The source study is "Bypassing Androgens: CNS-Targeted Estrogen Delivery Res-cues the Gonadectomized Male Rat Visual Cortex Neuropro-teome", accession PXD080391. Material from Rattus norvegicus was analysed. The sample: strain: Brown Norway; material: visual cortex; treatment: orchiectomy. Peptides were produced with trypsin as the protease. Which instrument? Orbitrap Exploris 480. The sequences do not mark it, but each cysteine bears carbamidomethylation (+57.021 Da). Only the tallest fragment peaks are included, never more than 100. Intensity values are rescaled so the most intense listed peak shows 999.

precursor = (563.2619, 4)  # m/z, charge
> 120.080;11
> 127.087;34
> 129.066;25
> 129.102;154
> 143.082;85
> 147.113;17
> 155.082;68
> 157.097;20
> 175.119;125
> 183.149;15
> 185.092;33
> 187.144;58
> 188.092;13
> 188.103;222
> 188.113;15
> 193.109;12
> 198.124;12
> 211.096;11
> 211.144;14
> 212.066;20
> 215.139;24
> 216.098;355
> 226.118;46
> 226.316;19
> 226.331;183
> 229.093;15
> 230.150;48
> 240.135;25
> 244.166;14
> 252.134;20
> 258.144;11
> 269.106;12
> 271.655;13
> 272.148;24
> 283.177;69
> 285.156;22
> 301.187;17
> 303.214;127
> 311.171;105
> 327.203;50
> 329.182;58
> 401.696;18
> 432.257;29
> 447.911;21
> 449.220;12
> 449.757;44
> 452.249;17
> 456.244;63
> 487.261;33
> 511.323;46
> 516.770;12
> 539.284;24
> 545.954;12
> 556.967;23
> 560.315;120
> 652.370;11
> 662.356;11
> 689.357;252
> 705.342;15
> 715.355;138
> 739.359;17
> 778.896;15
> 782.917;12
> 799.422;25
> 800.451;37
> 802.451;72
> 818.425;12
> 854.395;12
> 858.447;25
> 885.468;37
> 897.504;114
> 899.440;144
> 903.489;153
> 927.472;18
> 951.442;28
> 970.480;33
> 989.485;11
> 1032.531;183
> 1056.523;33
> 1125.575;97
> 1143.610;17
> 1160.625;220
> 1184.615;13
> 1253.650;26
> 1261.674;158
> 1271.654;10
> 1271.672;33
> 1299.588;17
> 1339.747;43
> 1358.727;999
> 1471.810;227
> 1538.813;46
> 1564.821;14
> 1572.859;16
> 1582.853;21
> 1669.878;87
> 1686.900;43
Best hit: KAEGEREGEGGAGAPDSSSFSPK, 0.90
Chemical formula: C92H144N28O38; Precursor error: -0.5 ppm; Measured neutral mass: 2249.018 Da; Residues whose order the peaks leave open: K1-E3, G4-A14, S17-S21
Interpreted peaks: 147.113 y1+ | 244.166 y2+ | 739.359 y7+ | 854.395 y8+ | 951.442 y9+ | 329.182 b3+ | 1299.588 b14+ | 129.102 y1-H2O+ | 157.097 y3-H2O++ | 311.171 b3-H2O+ | 185.092 b4-NH3++ | 301.187 a3+ | 120.080 immonium F
Likely also present: NTLPTKETIEQEKR (3+, m/z 562.97): 175.119 y1+ | 216.098 b2+ | 303.214 y2+ | 432.257 y3+ | 560.315 y4+ | 689.357 y5+ | 885.468 b8+ | 903.489 y7+ | 1032.531 y8+ | 1160.625 y9+ | 1261.674 y10+ | 1358.727 y11+ | 1471.810 y12+ | 1572.859 y13+